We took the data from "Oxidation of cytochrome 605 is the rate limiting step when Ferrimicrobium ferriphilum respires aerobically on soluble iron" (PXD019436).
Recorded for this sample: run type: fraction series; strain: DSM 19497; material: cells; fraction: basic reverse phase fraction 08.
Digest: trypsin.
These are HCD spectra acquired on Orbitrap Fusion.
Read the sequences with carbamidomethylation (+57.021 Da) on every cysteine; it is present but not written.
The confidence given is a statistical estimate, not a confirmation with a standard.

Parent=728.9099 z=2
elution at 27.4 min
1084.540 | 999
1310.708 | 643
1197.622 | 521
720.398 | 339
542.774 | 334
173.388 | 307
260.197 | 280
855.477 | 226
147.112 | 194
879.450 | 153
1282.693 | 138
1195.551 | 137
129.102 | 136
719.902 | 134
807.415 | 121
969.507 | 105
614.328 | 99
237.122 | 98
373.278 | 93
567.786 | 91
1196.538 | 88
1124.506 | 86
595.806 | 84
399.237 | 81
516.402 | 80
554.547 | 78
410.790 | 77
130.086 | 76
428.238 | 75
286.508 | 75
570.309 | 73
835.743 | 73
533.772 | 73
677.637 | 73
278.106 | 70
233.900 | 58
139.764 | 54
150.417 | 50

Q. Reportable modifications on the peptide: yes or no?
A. No modifications to list.

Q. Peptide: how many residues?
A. A total of 13 residues.

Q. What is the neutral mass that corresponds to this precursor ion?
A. 1455.805 Da, from (m/z − 1.00728) × 2.

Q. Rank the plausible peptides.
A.
- RELGGTLQNDILK (0.99)

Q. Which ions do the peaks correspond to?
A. 129.102 y1-H2O, 130.086 y1-NH3, 147.112 y1, 260.197 y2, 373.278 y3, 399.237 b3, 428.238 b8 2+, 533.772 b10-H2O 2+, 542.774 b10 2+, 614.328 b6, 719.902 precursor-H2O 2+, 720.398 precursor-NH3 2+, 855.477 b8, 969.507 b9, 1084.540 b10, 1197.622 b11, 1282.693 y12-H2O, 1310.708 b12

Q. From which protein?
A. Methylmalonyl-CoA mutase large subunit (mutB, A0A0D8FW88), residues 177 to 189.